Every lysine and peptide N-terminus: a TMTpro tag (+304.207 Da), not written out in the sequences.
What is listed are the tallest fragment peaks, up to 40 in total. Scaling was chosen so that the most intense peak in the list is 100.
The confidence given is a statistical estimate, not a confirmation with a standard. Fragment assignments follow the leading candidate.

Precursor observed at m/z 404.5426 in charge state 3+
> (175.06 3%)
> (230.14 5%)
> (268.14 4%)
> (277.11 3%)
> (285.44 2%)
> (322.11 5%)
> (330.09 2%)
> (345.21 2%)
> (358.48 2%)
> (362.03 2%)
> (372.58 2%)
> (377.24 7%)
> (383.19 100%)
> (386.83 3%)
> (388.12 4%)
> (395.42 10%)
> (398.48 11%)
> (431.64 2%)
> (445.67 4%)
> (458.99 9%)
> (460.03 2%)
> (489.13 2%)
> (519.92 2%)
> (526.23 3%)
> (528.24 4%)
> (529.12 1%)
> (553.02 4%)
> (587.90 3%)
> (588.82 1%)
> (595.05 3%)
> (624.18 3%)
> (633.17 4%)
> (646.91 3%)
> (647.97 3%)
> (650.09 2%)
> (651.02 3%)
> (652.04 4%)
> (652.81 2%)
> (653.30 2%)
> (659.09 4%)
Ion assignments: 175.06 y1; 322.11 y2; 458.99 y3; 659.09 y5; 553.02 b2; 624.18 b3; 445.67 b5++; 395.42 y6-NH3++; 398.48 prec-H2O+++; 460.03 y3 13C
Best candidate: TM[Oxidation]AEHFR
Probability: 98%
Modified residues: oxidation on M2
Precursor error: -2.4 ppm
Share of listed intensity explained: 23%
Bond coverage: 5 of 6
Precursor neutral mass: 1210.606 Da

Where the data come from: Taxon: Bacillus phage SPO1. Sample conditions: material: phage-infected cell lysate; extract: soluble protein after heat treatment (PISA); multiplexed conditions: buffer control, 3′3′-cGAMP 200 µM, 3′3′-cGG 200 µM; heat gradient 48–58 °C. Enzyme used for proteolysis: trypsin. Instrument and fragmentation method: Orbitrap Eclipse, CID. Fragment tolerance: 0.5 m/z.